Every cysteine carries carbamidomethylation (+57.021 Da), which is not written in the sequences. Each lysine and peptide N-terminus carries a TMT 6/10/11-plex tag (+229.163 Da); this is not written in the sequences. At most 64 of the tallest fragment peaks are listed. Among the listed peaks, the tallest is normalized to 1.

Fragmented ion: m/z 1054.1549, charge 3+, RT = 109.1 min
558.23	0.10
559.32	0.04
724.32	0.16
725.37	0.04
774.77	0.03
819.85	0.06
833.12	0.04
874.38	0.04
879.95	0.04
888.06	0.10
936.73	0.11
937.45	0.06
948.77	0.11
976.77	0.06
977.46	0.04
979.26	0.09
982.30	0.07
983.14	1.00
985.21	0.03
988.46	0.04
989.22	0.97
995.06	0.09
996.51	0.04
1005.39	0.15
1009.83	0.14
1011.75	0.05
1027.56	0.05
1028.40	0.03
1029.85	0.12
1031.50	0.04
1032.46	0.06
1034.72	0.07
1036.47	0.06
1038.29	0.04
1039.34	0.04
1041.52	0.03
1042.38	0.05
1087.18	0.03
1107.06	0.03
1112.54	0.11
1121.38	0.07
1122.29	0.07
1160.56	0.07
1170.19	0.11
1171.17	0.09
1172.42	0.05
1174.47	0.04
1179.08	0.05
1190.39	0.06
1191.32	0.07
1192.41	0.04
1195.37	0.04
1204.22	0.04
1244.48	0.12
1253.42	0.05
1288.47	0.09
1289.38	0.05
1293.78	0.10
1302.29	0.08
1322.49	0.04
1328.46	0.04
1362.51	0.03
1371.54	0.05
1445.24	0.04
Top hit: TLNPS[+79.9663]PAGWFVQQHPELELMSS[+79.9663]FR
Conf.: possible, 45%
Other possibilities: TLNPS[+79.9663]PAGWFVQQHPELELMS[+79.9663]SFR (possible, 45%)
Positional isomers that this scan does not fully resolve.
Observed mass: 3159.443 Da
Fragment matches for the leading candidate: 558.23 b3, 559.32 b3 isotope, 724.32 b5-H3PO4 or y17+++, 888.06 b14-H3PO4++, 936.73 b15-H3PO4++ or b14++, 1112.54 y18-H2O++, 1122.29 b18-H3PO4++, 1170.19 y19++, 1190.39 y10-H3PO4, 1191.32 y9, 1192.41 y9 isotope, 1244.48 y20-H2O++ or b20-H3PO4++, 1288.47 y10, 1289.38 y10 isotope, 1302.29 y21++, 1362.51 b10-H2O

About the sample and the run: Source organism: Homo sapiens. Sample conditions: strain: HEK293T; material: cells; extract: phosphopeptide enrichment (Fe-NTA); fraction: 6. Cleavage enzyme: trypsin. The spectra come from Orbitrap Fusion Lumos, and fragmentation was by CID. MS2 resolution: low (0.5 m/z tolerance).